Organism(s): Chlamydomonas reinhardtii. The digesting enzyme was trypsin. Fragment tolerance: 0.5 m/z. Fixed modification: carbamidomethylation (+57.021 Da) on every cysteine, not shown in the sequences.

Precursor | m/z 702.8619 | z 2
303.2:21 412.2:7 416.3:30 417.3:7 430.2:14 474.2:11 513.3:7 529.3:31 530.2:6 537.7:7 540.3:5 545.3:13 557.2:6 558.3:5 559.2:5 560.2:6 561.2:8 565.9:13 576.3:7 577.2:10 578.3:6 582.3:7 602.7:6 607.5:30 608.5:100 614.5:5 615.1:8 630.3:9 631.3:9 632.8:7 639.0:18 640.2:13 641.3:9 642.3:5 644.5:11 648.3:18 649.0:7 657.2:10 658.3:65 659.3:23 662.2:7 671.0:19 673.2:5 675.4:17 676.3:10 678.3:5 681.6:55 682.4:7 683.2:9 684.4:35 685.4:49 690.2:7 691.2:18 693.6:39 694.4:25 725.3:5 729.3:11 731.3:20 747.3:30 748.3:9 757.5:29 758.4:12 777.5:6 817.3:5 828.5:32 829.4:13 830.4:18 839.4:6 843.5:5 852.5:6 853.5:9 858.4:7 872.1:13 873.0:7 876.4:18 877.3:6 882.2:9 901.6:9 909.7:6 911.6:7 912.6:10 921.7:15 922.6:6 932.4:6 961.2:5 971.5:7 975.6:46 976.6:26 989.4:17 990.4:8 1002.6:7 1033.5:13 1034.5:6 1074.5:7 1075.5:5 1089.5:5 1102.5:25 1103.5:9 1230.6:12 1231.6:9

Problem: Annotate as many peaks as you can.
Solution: [(303.2, "y2"), (412.2, "b5-H2O"), (416.3, "y3"), (417.3, "y3 13C"), (430.2, "b5"), (529.3, "y4"), (530.2, "y4 13C"), (537.7, "y9(2+)"), (577.2, "b6"), (630.3, "b7-H2O"), (639.0, "y11(2+)"), (648.3, "b7"), (658.3, "y5"), (659.3, "y5 13C"), (693.6, "precursor-H2O(2+)"), (729.3, "b8-H2O"), (747.3, "b8"), (748.3, "b8 13C"), (757.5, "y6"), (758.4, "y6 13C"), (828.5, "y7"), (829.4, "y7 13C"), (858.4, "b9-H2O"), (876.4, "b9"), (877.3, "b9 13C"), (971.5, "b10-H2O"), (975.6, "y8"), (976.6, "y8 13C"), (989.4, "b10"), (990.4, "b10 13C"), (1102.5, "b11"), (1103.5, "b11 13C"), (1230.6, "b12"), (1231.6, "b12 13C")]

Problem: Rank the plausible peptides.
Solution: GASDVM[Oxidation]AVELLQR, probability 0.99

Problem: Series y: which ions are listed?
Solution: y2, y3, y4, y5, y6, y7, y8, y9 and y11.